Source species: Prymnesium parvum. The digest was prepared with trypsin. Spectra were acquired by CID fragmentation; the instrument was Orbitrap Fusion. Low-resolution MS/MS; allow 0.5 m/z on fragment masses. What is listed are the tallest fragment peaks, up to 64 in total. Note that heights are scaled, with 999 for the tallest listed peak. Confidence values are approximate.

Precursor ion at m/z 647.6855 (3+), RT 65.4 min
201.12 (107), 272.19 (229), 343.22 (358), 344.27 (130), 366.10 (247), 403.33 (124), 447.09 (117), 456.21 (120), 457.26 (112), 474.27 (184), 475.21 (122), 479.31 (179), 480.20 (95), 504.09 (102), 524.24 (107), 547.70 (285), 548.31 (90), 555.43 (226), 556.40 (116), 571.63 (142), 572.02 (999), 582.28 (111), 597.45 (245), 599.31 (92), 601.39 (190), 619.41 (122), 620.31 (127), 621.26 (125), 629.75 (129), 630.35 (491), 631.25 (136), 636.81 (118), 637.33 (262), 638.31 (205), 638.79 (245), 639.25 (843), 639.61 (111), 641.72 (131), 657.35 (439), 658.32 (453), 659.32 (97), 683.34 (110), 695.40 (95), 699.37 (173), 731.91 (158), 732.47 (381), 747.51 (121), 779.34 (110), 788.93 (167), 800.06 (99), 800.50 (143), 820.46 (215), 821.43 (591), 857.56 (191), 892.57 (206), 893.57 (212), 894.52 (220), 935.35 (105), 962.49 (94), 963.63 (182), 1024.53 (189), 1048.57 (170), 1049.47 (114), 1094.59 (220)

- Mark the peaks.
  y2 272.19
y3 343.22
y5 555.43
y6 683.34
y8 893.57
y9^2 504.09
y12^2 639.25
y14^2 731.91
y15^2 788.93
y16^3 572.02
b3 366.10
b4 479.31
b7 779.34
b10 1048.57
b15^2 800.06
a2 201.12
prec-18^3 641.72
b10 13C 1049.47

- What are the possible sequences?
    VEHINADGVLPLKPDAPR, 99%